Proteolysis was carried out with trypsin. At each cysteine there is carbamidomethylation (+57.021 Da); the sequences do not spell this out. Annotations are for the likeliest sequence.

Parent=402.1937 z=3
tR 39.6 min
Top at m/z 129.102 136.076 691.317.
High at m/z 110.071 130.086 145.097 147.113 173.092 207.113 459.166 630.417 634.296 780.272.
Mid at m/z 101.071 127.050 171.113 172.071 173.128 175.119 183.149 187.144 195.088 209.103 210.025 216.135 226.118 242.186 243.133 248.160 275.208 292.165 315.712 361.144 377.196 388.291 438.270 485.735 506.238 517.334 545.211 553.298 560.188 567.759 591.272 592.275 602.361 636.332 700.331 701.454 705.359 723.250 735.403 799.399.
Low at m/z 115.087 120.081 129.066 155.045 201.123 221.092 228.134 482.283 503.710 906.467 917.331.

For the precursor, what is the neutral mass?
1203.559 Da, the result of (m/z minus 1.00728) times 3.

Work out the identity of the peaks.
147.113 [y(1)] | 275.208 [y(2)] | 438.270 [y(3)] | 553.298 [y(4)] | 700.331 [y(5)] | 799.399 [y(6)] | 485.735 [y(8)++] | 129.102 [y(1)-H2O] | 130.086 [y(1)-NH3] | 636.332 [y(5)-CH4SO] | 735.403 [y(6)-CH4SO] | 906.467 [y(8)-CH4SO] | 207.113 [a(2)] | 136.076 [imm Y]

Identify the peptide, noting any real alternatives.
AYGNVM[Oxidation]DYKK
Probability: 0.99

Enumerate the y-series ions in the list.
y1, y2, y3, y4, y5, y6 and y8.

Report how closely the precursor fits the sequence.
The calculated m/z is 402.1937, so the error is -0.1 ppm.